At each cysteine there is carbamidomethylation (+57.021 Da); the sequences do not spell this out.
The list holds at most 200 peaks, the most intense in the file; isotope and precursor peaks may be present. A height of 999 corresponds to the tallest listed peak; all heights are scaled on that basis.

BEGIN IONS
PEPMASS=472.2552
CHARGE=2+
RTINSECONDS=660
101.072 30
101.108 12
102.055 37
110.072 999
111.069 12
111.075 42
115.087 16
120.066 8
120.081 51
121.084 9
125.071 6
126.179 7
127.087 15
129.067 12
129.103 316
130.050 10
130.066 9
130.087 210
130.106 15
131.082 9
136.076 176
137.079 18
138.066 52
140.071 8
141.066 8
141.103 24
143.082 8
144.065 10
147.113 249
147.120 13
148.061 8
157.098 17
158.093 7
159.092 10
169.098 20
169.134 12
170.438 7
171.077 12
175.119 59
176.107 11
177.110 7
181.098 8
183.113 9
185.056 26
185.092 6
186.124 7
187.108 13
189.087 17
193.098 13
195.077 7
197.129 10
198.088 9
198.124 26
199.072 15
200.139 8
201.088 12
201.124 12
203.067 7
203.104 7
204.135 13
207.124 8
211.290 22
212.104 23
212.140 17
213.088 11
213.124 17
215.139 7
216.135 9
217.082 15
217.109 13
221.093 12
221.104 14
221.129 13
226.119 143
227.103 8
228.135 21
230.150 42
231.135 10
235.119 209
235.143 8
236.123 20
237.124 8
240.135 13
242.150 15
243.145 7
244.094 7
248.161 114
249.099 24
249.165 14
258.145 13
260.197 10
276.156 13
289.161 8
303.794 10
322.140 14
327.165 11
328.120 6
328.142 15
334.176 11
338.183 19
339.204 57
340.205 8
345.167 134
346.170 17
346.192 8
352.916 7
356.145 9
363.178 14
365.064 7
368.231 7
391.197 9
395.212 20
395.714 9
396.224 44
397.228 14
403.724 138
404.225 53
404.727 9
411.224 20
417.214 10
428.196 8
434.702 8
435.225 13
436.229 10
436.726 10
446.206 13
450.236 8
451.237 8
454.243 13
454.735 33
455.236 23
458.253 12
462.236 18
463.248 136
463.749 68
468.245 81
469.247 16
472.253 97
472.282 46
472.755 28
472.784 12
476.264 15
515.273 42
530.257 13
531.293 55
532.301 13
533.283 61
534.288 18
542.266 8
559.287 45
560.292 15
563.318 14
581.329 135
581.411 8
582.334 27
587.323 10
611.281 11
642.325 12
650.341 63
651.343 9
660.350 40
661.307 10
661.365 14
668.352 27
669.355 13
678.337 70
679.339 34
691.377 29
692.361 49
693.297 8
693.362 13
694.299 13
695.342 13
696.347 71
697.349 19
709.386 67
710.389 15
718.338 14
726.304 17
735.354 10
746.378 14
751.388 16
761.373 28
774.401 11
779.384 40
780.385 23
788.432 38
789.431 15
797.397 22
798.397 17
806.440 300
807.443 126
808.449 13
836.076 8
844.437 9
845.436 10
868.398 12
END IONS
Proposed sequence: HPQLGYTK (0.99)
PTMs: none
Chemical formula: C43H66N12O12
Calculated monoisotopic mass: 942.4923 Da
Precursor error: +3.7 ppm
Matched intensity: 75%
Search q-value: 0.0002
Residues whose order the peaks leave open: none
Fragment ions:
147.113,y1
248.161,y2
411.224,y3
468.245,y4
581.329,y5
709.386,y6
806.440,y7
403.724,y7++
235.119,b2
363.178,b3
476.264,b4
533.283,b5
696.347,b6
797.397,b7
129.103,y1-H2O
130.087,y1-NH3
230.150,y2-H2O
231.135,y2-NH3
450.236,y4-H2O
563.318,y5-H2O
691.377,y6-H2O
692.361,y6-NH3
346.192,y6-H2O++
788.432,y7-H2O
395.212,y7-NH3++
217.109,b2-H2O
345.167,b3-H2O
458.253,b4-H2O
515.273,b5-H2O
678.337,b6-H2O
779.384,b7-H2O
207.124,a2
668.352,a6
463.248,precursor-H2O++
472.253,precursor++
193.098,internal GY-CO
198.124,internal PQ-CO
221.093,internal GY
226.119,internal PQ
242.150,internal QL
322.140,internal GYT
334.176,internal LGY
339.204,internal PQL
396.224,internal PQLG
435.225,internal LGYT
462.236,internal QLGY
559.287,internal PQLGY
101.072,immonium Q
101.108,immonium K
110.072,immonium H
136.076,immonium Y
111.075,immonium H 13C
137.079,immonium Y 13C
236.123,b2 13C
249.165,y2 13C
340.205,internal PQL 13C
346.170,b3-H2O 13C
395.714,y7-NH3++ 13C
397.228,internal PQLG 13C
404.225,y7++ 13C
404.727,y7++ 13C2
463.749,precursor-H2O++ 13C
469.247,y4 13C
472.755,precursor++ 13C
534.288,b5 13C
560.292,internal PQLGY 13C
582.334,y5 13C
669.355,a6 13C
679.339,b6-H2O 13C
693.362,y6-NH3 13C
697.349,b6 13C
710.389,y6 13C
780.385,b7-H2O 13C
789.431,y7-H2O 13C
798.397,b7 13C
807.443,y7 13C
808.449,y7 13C2

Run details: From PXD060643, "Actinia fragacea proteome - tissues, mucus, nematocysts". Organism of origin: Actinia fragacea. Recorded for this sample: extract: SDT buffer protein extract, trypsin digest. The sample was digested using trypsin. For these measurements the instrument was Q Exactive HF and fragmentation was done by HCD.